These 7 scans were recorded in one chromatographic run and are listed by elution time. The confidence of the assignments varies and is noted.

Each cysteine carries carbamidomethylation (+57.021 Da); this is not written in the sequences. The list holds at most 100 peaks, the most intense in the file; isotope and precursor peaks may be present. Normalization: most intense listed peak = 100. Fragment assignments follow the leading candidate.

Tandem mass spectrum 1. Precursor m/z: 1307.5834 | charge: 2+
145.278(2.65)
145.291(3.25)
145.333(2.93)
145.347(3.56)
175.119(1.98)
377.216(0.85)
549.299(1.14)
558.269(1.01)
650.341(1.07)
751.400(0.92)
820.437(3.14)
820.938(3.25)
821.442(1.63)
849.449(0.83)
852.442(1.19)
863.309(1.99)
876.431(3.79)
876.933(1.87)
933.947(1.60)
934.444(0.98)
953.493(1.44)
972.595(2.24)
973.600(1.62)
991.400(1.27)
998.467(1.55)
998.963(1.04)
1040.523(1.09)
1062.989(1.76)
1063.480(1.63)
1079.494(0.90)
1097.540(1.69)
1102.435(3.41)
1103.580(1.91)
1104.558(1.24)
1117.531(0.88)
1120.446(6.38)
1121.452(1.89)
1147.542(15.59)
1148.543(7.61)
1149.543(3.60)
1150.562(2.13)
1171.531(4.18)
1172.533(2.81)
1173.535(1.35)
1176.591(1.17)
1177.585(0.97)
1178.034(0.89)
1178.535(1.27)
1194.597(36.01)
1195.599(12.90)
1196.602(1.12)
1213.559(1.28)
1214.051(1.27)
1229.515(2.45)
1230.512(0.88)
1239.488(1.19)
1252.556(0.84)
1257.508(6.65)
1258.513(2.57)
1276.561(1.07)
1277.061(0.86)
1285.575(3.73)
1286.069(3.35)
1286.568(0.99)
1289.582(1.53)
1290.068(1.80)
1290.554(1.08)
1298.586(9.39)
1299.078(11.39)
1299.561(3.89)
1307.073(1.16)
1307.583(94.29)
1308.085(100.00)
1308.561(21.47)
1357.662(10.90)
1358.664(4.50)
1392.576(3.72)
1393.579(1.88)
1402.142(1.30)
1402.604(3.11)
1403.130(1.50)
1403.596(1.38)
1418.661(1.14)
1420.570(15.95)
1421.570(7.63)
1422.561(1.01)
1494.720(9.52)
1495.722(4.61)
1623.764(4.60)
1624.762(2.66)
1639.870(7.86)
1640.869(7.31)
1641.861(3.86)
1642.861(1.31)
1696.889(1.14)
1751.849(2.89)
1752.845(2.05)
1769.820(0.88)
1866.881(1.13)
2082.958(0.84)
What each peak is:
175.12,y1
377.22,y3
549.30,y5
558.27,int KEHY
650.34,y6
751.40,y7
852.44,y8
863.31,b8
876.43,y16^2+
876.93,y16^2+ isotope
933.95,y17^2+
934.44,y17^2+ isotope
953.49,y9
991.40,b9
998.47,y18^2+
998.96,y18^2+ isotope
1040.52,y10
1062.99,y19^2+
1097.54,y11
1102.44,b10-18
1120.45,b10
1121.45,b10 isotope
1176.59,y12-18
1177.59,y12-18 isotope
1178.03,y21^2+
1178.54,y21^2+ isotope
1194.60,y12
1195.60,y12 isotope
1196.60,y12 2nd isotope
1213.56,y22^2+
1214.05,y22^2+ isotope
1229.52,a11
1230.51,a11 isotope
1239.49,b11-18
1257.51,b11
1258.51,b11 isotope
1298.59,parent-18^2+
1299.08,parent-18^2+ isotope
1307.58,parent^2+
1308.09,parent^2+ isotope
1357.66,y13
1358.66,y13 isotope
1392.58,a12
1393.58,a12 isotope
1420.57,b12
1421.57,b12 isotope
1494.72,y14
1495.72,y14 isotope
1623.76,y15
1624.76,y15 isotope
1751.85,y16
1752.85,y16 isotope
1866.88,y17
ID: GMATEEEDKEHYPGSTTTTTATTR
Conf.: almost certain
PTMs: none; Peptide ends: one end was not made by the enzyme

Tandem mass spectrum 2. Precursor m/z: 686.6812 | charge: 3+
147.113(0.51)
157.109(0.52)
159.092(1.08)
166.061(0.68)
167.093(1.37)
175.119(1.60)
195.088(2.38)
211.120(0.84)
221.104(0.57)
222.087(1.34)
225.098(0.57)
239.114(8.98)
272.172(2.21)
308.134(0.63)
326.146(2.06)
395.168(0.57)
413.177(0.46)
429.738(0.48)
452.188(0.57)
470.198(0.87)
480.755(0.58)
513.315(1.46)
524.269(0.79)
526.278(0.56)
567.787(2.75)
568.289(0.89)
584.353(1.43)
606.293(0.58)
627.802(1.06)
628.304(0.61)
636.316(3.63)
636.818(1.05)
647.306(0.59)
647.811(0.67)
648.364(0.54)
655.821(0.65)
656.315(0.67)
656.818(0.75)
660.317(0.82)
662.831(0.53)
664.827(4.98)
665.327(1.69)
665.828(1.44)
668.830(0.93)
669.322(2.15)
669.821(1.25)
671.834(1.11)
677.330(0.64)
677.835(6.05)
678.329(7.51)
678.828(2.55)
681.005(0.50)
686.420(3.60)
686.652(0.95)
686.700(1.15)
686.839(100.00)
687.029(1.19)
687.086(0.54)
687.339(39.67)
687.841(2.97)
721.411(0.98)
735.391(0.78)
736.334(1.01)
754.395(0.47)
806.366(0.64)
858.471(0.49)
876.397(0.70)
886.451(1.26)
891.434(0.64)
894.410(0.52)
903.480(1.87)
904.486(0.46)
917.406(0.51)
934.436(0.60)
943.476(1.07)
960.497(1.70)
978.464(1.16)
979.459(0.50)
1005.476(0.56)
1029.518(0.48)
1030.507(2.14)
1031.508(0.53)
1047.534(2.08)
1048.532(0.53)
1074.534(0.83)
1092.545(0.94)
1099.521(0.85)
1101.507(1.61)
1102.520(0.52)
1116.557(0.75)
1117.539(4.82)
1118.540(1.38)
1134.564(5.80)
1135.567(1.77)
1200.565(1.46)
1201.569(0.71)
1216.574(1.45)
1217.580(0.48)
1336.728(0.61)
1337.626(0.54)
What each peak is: none made
ID: unidentified

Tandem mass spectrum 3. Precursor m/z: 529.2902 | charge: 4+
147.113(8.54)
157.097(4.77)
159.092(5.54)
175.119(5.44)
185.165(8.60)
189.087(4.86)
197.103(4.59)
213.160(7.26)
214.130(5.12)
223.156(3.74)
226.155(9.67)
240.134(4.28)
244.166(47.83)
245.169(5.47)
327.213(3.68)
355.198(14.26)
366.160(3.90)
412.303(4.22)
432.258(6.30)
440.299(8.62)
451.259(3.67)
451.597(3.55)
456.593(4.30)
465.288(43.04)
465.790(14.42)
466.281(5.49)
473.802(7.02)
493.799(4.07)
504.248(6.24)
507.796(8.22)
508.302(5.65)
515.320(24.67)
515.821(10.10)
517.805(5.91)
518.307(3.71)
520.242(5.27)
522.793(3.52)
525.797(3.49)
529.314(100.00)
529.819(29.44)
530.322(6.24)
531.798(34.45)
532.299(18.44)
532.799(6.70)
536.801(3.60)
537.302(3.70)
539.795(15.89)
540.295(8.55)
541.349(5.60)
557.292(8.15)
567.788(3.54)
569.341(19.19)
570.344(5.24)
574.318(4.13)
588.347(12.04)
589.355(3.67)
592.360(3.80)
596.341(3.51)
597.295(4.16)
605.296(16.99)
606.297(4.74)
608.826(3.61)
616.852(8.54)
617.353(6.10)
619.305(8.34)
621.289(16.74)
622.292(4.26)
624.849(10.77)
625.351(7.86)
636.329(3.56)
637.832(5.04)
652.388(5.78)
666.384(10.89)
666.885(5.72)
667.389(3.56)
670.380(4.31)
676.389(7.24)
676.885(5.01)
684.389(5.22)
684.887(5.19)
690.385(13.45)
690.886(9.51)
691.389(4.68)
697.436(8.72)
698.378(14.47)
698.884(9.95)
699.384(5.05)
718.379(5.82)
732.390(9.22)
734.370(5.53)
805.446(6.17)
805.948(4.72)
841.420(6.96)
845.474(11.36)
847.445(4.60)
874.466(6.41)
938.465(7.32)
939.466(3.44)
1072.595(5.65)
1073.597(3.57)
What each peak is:
147.11,y1
197.10,b2-17
214.13,b2
226.16,y2-18
244.17,y2
245.17,y2 isotope
327.21,b3
355.20,y3-18
412.30,a4
440.30,b4
504.25,y4
537.30,b14^3+
539.80,b9^2+
540.30,b9^2+ isotope
541.35,a5
569.34,b5
570.34,b5 isotope
596.34,b10^2+
605.30,y5
606.30,y5 isotope
624.85,b11^2+
625.35,b11^2+ isotope
697.44,b6
698.38,b12^2+
698.88,b12^2+ isotope
699.38,b12^2+ 2nd isotope
718.38,y6
805.45,b14^2+
805.95,b14^2+ isotope
847.45,y7-18
ID: GRIIEKPM(+15.99)HIGFLTMEPK as its M+1 isotope
Conf.: more likely than not
Alternatives: GRIIEKPMHIGFLTM(+15.99)EPK as its M+1 isotope [less likely]
These differ only in where the modification sits.

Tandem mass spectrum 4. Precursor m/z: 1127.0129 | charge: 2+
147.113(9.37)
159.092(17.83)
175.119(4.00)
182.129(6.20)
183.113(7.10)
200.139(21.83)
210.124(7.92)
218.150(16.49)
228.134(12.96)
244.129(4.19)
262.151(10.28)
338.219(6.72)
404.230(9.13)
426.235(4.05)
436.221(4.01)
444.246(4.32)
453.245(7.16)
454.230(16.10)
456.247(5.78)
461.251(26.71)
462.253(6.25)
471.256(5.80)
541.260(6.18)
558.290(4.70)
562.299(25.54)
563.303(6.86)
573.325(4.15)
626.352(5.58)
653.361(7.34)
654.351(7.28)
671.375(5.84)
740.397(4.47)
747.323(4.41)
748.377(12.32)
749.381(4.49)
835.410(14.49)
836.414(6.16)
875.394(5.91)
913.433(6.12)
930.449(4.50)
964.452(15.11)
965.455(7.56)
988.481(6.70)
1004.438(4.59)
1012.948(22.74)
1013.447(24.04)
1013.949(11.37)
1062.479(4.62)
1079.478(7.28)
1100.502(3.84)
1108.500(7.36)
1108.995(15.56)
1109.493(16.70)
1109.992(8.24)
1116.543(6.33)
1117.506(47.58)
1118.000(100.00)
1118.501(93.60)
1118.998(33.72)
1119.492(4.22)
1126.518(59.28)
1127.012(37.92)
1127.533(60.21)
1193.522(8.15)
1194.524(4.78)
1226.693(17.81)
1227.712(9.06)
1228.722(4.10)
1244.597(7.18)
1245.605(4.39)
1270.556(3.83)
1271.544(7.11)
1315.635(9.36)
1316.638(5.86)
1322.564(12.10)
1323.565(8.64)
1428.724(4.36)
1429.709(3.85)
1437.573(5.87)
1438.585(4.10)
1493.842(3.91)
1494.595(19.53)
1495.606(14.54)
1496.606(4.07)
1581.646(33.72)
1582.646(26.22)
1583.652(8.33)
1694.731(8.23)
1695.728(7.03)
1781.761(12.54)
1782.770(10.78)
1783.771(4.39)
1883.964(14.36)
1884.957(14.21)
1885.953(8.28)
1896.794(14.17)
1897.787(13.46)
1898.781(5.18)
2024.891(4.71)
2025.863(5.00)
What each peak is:
147.11,y1
159.09,W immonium
200.14,a2
210.12,b2-18
218.15,y2
228.13,b2
244.13,int KD
338.22,b3-18
404.23,y3
444.25,int KDSL
453.25,b4-18
454.23,b4-17
461.25,y4
462.25,y4 isotope
471.26,b4
541.26,b5-17
558.29,b5
562.30,y5
563.30,y5 isotope
653.36,b6-18
654.35,b6-17
671.38,b6
740.40,b7-18
748.38,y6
749.38,y6 isotope
835.41,y7
836.41,y7 isotope
913.43,b9-17
930.45,b9
964.45,y8
965.46,y8 isotope
1004.44,y18-17^2+
1012.95,y18^2+
1013.45,y18^2+ isotope
1013.95,y18^2+ 2nd isotope
1062.48,y19^2+
1079.48,y9
1117.51,parent-18^2+
1118.00,parent-17^2+
1118.50,parent-17^2+ isotope
1119.00,parent-17^2+ 2nd isotope
1119.49,parent-17^2+ 3rd isotope
1193.52,y10
1194.52,y10 isotope
1270.56,b12-18
1271.54,b12-17
1322.56,y11
1323.57,y11 isotope
1581.65,y14
1582.65,y14 isotope
1583.65,y14 2nd isotope
1694.73,y15
1695.73,y15 isotope
1781.76,y16
1782.77,y16 isotope
1783.77,y16 2nd isotope
1896.79,y17
1897.79,y17 isotope
1898.78,y17 2nd isotope
2024.89,y18
ID: QVKDSLSGDENDESWTGWAK as its M+1 isotope
Conf.: almost certain
PTMs: none

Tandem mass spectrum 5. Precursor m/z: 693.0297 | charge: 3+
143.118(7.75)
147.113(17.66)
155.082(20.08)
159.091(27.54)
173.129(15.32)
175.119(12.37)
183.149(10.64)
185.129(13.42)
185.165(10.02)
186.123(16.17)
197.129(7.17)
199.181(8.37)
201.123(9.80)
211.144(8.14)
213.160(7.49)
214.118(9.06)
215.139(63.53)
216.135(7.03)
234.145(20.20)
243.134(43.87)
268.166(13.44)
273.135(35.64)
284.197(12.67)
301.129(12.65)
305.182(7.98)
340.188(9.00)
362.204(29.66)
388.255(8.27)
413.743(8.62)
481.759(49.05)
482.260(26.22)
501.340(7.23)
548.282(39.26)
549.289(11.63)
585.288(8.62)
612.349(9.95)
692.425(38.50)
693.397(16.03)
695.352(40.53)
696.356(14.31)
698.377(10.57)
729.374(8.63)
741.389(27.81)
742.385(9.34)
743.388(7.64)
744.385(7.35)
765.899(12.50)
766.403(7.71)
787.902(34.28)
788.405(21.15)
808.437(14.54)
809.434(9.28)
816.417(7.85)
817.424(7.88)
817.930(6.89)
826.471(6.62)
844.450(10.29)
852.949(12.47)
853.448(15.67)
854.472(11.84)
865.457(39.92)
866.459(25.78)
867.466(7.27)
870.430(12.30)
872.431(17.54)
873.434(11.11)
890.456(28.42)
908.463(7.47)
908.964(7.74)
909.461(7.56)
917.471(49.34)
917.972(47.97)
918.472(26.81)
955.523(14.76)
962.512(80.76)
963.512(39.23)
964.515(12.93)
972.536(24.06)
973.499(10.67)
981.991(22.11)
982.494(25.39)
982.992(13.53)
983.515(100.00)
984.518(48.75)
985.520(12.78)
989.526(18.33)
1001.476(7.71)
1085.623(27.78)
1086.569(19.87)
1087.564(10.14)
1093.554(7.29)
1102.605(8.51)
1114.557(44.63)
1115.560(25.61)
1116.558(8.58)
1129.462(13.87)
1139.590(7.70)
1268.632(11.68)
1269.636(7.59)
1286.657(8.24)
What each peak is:
147.11,y1
155.08,int PG
159.09,W immonium
215.14,a2
216.14,y2-18
234.15,y2
243.13,b2
268.17,int PGL
305.18,y3
362.20,y4
481.76,y9^2+
482.26,y9^2+ isotope
548.28,y5
549.29,y5 isotope
695.35,y6
696.36,y6 isotope
808.44,y7
809.43,y7 isotope
817.42,y15^2+
817.93,y15^2+ isotope
852.95,y16^2+
853.45,y16^2+ isotope
854.47,b8
865.46,y8
866.46,y8 isotope
867.47,y8 2nd isotope
908.46,y17-18^2+
908.96,y17-18^2+ isotope
909.46,y17-18^2+ 2nd isotope
917.47,y17^2+
917.97,y17^2+ isotope
918.47,y17^2+ 2nd isotope
955.52,a9
962.51,y9
963.51,y9 isotope
964.52,y9 2nd isotope
981.99,y18^2+
982.49,y18^2+ isotope
982.99,y18^2+ 2nd isotope
983.52,b9
984.52,b9 isotope
985.52,b9 2nd isotope
1086.57,a10
1087.56,a10 isotope
1093.55,y10
1114.56,b10
1115.56,b10 isotope
1116.56,b10 2nd isotope
1268.63,b12
1269.64,b12 isotope
ID: LEEAVRGVEMPGLFWGASK as its M+1 isotope
Conf.: almost certain
PTMs: none

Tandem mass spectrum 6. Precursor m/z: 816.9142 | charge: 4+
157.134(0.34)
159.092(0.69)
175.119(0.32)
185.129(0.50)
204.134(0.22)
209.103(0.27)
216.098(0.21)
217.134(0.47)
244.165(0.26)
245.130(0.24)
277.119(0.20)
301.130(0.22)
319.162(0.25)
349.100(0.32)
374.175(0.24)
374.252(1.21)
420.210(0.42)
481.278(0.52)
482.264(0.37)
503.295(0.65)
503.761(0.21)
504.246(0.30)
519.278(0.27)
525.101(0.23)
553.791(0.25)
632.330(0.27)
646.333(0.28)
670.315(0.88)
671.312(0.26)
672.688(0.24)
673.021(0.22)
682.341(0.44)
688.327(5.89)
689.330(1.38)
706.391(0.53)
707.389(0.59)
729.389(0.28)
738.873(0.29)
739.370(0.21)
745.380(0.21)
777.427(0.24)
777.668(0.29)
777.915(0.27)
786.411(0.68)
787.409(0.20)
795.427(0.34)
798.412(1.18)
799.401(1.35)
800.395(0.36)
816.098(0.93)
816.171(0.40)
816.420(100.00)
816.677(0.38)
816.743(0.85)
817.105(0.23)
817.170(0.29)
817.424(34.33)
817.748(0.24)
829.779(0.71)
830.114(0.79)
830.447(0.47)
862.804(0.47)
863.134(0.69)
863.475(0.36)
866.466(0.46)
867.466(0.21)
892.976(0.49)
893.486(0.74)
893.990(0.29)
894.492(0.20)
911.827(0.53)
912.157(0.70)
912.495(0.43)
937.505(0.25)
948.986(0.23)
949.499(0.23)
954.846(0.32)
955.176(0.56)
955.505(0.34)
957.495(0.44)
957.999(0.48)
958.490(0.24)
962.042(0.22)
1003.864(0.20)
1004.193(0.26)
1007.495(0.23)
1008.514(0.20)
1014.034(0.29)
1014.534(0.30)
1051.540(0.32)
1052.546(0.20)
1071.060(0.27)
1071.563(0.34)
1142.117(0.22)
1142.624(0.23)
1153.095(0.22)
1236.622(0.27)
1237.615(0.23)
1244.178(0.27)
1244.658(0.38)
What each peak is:
157.13,a2
175.12,y1
185.13,b2
707.39,y12^2+
745.38,b7
892.98,y15^2+
948.99,y16-17^2+
957.50,y16^2+
958.00,y16^2+ isotope
1014.03,y17^2+
1014.53,y17^2+ isotope
1071.06,y18^2+
1071.56,y18^2+ isotope
ID: IAVCGMISQYNLENQEGVHNLSNIIYKR as its M+1 isotope
Conf.: highly likely
PTMs: only the fixed ones

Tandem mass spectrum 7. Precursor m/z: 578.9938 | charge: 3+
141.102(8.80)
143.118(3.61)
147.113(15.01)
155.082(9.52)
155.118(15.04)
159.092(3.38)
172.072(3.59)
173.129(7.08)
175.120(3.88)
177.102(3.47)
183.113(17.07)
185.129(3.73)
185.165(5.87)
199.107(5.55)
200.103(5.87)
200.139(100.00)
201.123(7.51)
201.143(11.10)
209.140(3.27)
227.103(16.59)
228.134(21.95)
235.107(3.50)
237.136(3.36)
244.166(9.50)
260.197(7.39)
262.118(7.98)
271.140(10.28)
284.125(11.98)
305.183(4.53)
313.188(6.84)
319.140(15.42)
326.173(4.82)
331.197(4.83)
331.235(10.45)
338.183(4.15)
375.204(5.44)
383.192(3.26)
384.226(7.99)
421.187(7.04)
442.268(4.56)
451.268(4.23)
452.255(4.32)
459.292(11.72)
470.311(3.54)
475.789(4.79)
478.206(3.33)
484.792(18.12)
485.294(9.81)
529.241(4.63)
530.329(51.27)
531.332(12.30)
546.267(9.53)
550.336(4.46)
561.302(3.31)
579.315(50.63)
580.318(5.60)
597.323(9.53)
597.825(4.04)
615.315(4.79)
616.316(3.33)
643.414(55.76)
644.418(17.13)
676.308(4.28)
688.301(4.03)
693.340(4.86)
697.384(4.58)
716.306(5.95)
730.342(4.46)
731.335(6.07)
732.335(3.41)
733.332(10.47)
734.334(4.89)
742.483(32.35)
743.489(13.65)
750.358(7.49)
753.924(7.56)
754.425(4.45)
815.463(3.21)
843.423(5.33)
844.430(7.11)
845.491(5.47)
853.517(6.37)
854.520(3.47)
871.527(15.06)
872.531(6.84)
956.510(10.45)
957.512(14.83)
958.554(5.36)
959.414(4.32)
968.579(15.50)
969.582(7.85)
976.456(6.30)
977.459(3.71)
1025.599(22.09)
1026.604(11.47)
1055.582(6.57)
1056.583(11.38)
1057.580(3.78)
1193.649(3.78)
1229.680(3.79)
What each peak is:
147.11,y1
200.14,a2
201.14,a2 isotope
228.13,b2
305.18,y3
338.18,int SLH
451.27,int LSLH
452.26,y4
615.32,y5
616.32,y5 isotope
730.34,y6
843.42,y7
844.43,y7 isotope
956.51,y8
957.51,y8 isotope
1055.58,y9
1056.58,y9 isotope
1057.58,y9 2nd isotope
ID: NILSLHVLLDYFGTK as its M+2 isotope
Conf.: highly likely
PTMs: none

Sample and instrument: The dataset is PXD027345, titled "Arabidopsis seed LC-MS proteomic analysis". Species: Arabidopsis thaliana. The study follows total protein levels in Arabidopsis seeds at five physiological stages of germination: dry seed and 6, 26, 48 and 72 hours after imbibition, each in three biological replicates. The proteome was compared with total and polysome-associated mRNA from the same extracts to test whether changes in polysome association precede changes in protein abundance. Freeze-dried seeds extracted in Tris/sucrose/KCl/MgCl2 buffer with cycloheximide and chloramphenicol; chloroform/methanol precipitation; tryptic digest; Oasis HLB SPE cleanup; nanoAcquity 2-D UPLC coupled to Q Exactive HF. Sample details: strain: Columbia-0; material: germinating seeds; genotype: wild type; extract: total protein, chloroform/methanol precipitation, tryptic digest. enzyme=trypsin. Run on Q Exactive HF, fragmented with HCD.